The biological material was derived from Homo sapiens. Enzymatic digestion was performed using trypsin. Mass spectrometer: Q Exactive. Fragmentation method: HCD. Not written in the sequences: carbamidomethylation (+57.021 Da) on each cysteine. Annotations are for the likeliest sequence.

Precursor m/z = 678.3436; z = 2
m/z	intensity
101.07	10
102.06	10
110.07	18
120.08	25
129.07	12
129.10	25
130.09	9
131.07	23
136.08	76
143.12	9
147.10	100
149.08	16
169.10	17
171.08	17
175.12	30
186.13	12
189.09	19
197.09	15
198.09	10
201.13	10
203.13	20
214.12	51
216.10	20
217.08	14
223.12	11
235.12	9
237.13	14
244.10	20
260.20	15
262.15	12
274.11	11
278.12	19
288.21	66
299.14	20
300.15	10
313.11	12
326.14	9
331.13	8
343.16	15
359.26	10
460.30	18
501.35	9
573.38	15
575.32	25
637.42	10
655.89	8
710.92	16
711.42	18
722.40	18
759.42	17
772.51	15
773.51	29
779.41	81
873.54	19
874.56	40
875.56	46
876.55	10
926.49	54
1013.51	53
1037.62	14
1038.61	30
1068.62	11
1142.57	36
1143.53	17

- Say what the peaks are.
  175.12  y1+
288.21  y2+
575.32  y5+
722.40  y6+
779.41  y7+
926.49  y8+
1013.51  y9+
1142.57  y10+
214.12  b2+
343.16  b3+
197.09  b2-NH3+
326.14  b3-NH3+
186.13  a2+
331.13  int. NES
102.06  immonium E
120.08  immonium F

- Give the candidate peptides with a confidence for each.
  VNESFGFTADLR
ID confidence: 99%
Close rivals: -